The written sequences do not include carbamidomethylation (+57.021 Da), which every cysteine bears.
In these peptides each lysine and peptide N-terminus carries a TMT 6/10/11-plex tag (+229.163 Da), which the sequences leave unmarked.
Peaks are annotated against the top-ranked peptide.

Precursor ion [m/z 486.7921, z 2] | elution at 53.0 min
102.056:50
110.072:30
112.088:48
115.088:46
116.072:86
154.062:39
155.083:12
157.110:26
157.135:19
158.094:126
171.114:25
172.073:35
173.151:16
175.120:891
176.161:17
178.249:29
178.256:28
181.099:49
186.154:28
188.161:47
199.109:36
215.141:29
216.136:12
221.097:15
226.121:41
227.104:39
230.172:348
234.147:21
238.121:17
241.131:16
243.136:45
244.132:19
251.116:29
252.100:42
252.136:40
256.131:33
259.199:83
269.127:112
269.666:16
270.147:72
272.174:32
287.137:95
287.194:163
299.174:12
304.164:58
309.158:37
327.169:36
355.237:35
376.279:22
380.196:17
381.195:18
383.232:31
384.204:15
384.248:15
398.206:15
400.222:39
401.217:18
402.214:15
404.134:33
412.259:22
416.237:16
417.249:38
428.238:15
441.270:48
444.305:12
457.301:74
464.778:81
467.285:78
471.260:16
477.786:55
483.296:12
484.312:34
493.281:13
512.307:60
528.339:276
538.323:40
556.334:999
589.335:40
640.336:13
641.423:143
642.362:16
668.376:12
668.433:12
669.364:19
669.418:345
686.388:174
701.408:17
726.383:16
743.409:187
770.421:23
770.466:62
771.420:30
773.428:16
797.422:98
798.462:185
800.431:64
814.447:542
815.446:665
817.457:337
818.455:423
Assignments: 175.120: y1, 304.164: y2, 417.249: y3, 589.335: y5, 686.388: y6, 287.194: b1, 384.248: b2, 556.334: b4, 669.418: b5, 798.462: b6, 157.110: y1-H2O, 158.094: y1-NH3, 287.137: y2-NH3, 400.222: y3-NH3, 471.260: y4-NH3, 668.376: y6-H2O, 669.364: y6-NH3, 467.285: b3-H2O, 538.323: b4-H2O, 259.199: a1, 457.301: a3, 528.339: a4, 641.423: a5, 770.466: a6, 477.786: prec-H2O^2, 171.114: PT-CO internal, 181.099: PT-H2O internal, 199.109: PT internal, 215.141: IE-CO internal, 243.136: IE internal, 252.136: PTA-H2O internal, 270.147: PTA internal, 383.232: PTAI internal, 102.056: immonium E, 112.088: immonium R-NH3, 230.172: tag ion
ID: GPTAIER (confidence 90%)
Modifications: only the fixed ones; Formula: C39[13C]4H74N11[15N]O13; Precursor error: +9.6 ppm; Matched intensity: 55%; Bond coverage: 5 of 6; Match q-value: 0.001; Taxon: Desulfitobacterium hafniense; Residues whose order the peaks leave open: T3-A4

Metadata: Species sampled: Desulfitobacterium hafniense DCB-2. The sample: strain: DCB-2; material: cells; extract: OFF-Gel peptide fraction; fraction: 04. Proteins were proteolysed with trypsin. How were the spectra acquired? On Orbitrap Fusion Lumos, using HCD.